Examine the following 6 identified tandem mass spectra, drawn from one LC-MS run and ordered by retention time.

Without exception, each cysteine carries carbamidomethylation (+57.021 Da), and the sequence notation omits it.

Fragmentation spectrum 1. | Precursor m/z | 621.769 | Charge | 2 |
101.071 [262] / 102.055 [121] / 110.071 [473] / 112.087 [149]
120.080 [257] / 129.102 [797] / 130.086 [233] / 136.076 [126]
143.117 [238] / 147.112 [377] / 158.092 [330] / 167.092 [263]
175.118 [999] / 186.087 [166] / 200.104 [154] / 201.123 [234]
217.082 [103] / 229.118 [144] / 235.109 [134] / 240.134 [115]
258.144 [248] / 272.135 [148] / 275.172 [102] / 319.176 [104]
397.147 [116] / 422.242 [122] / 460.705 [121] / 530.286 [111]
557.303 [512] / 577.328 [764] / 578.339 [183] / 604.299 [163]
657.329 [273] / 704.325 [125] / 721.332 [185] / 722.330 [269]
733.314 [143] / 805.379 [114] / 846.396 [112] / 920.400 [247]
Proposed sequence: SDGHIDADEQR (confidence 0.90)
Mods: none | Explained intensity: 28%
Fragment annotation: 101.071 is immonium Q | 102.055 is immonium E | 110.071 is immonium H | 112.087 is immonium R-NH3 | 158.092 is y1-NH3 | 175.118 is y1 | 397.147 is b4 | 733.314 is y6 | 846.396 is y7

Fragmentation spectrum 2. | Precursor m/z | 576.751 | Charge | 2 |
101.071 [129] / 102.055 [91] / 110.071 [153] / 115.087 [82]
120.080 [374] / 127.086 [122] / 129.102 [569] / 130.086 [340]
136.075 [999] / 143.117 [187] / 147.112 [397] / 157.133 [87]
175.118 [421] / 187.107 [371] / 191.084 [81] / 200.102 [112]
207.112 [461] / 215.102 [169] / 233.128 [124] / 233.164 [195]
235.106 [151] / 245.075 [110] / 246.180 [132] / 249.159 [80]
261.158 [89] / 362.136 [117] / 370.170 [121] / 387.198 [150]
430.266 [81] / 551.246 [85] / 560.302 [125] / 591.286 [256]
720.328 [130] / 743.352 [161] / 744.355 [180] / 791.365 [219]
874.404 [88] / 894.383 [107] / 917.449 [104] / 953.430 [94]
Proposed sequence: DVM(ox)AEGFPDR (confidence 0.99)
Mods: oxidation on M3 | Explained intensity: 31%
Fragment annotation: 102.055 is immonium E | 120.080 is immonium F | 175.118 is y1 | 187.107 is a2 | 215.102 is b2 | 362.136 is b3 | 370.170 is y3-NH3 | 387.198 is y3 | 591.286 is y5 | 720.328 is y6 | 791.365 is y7 | 874.404 is y8-CH4SO

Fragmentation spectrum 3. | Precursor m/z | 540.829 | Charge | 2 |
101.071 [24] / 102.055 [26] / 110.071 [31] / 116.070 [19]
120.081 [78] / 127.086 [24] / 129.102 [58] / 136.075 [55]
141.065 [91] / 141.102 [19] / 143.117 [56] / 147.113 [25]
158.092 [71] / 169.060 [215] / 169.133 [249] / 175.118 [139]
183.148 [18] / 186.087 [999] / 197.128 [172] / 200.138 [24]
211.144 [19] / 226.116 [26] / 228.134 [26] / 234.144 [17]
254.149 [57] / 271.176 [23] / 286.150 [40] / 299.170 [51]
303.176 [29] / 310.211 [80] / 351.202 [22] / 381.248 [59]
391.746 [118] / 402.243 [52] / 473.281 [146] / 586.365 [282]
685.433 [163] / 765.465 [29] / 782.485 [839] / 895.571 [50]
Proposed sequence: ANLPVLAVQR (confidence 0.99)
Mods: none | Explained intensity: 87%
Fragment annotation: 101.071 is immonium Q | 158.092 is a2 | 169.060 is b2-NH3 | 169.133 is PV-CO internal | 175.118 is y1 | 183.148 is LP-CO internal | 186.087 is b2 | 197.128 is PV internal | 200.138 is NL-CO internal | 211.144 is LP internal | 228.134 is NL internal | 271.176 is a3 | 286.150 is y2-NH3 | 299.170 is b3 | 303.176 is y2 | 310.211 is LPV internal | 381.248 is PVLA internal | 391.746 is y7++ | 402.243 is y3 | 473.281 is y4 | 586.365 is y5 | 685.433 is y6 | 765.465 is y7-NH3 | 782.485 is y7 | 895.571 is y8

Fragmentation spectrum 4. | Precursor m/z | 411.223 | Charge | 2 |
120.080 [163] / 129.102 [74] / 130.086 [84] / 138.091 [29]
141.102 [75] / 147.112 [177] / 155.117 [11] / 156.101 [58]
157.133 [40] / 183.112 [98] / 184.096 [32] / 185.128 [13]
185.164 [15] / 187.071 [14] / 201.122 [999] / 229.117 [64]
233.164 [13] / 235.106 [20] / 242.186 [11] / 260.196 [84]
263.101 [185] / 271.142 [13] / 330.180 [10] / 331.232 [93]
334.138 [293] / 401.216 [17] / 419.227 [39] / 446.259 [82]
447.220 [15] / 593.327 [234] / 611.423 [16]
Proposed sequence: DLFDAIK (confidence 0.99)
Mods: none | Explained intensity: 86%
Fragment annotation: 120.080 is immonium F | 129.102 is y1-H2O | 130.086 is y1-NH3 | 147.112 is y1 | 157.133 is AI-CO internal | 185.128 is AI internal | 187.071 is DA internal | 201.122 is a2 | 229.117 is b2 | 235.106 is FD-CO internal | 242.186 is y2-H2O | 260.196 is y2 | 263.101 is FD internal | 331.232 is y3 | 334.138 is FDA internal | 446.259 is y4 | 447.220 is LFDA internal | 593.327 is y5

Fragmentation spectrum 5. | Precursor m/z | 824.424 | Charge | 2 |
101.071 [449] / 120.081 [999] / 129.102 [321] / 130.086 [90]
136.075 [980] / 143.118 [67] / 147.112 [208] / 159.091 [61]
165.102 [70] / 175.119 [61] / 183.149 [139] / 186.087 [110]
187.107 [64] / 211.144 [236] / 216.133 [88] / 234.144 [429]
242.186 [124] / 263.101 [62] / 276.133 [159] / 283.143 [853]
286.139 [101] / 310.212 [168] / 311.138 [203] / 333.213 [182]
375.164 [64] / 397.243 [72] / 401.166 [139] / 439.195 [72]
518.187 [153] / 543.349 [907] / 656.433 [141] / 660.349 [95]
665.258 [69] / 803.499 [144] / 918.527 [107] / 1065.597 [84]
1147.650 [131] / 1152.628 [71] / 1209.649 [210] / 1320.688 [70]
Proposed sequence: YFQGSFDFLPLVSK (confidence 0.99)
Mods: none | Explained intensity: 88%
Fragment annotation: 101.071 is immonium Q | 120.081 is immonium F | 129.102 is y1-H2O | 130.086 is y1-NH3 | 136.075 is immonium Y | 147.112 is y1 | 183.149 is LP-CO internal | 186.087 is QG internal | 187.107 is VS internal | 211.144 is LP internal | 216.133 is y2-H2O | 234.144 is y2 | 263.101 is FD internal | 276.133 is FQ internal | 283.143 is a2 | 310.212 is PLV internal | 311.138 is b2 | 333.213 is y3 | 397.243 is PLVS internal | 439.195 is b3 | 543.349 is y5 | 656.433 is y6 | 660.349 is y12-H2O++ | 803.499 is y7 | 918.527 is y8 | 1065.597 is y9 | 1152.628 is y10 | 1209.649 is y11 | 1320.688 is y12-NH3

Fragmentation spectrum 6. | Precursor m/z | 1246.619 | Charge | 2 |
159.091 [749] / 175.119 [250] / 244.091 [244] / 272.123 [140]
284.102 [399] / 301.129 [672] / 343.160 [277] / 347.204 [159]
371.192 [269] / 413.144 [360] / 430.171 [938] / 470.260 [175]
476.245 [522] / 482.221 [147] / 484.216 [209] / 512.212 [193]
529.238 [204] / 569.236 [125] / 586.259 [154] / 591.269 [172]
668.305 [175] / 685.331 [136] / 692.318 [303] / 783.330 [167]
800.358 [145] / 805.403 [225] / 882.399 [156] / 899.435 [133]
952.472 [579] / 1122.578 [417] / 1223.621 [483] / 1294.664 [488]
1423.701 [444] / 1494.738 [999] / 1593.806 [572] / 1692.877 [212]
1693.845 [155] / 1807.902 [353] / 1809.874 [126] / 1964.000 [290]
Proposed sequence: WNEVGVDVVAEATGIFLTDETAR (confidence 0.99)
Mods: none | Explained intensity: 93%
Fragment annotation: 159.091 is immonium W | 175.119 is y1 | 244.091 is NE internal | 272.123 is GVD internal | 284.102 is b2-NH3 | 301.129 is b2 | 343.160 is NEV internal | 347.204 is y3 | 371.192 is VGVD internal | 413.144 is b3-NH3 | 430.171 is b3 | 476.245 is y4 | 512.212 is b4-NH3 | 529.238 is b4 | 569.236 is b5-NH3 | 586.259 is b5 | 591.269 is y5 | 668.305 is b6-NH3 | 685.331 is b6 | 692.318 is y6 | 783.330 is b7-NH3 | 800.358 is b7 | 805.403 is y7 | 882.399 is b8-NH3 | 952.472 is y8 | 1122.578 is y10 | 1223.621 is y11 | 1294.664 is y12 | 1423.701 is y13 | 1494.738 is y14 | 1593.806 is y15 | 1692.877 is y16 | 1807.902 is y17 | 1964.000 is y19

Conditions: The protein sample was treated with trypsin for digestion. The spectra come from Q Exactive HF, and fragmentation was by HCD.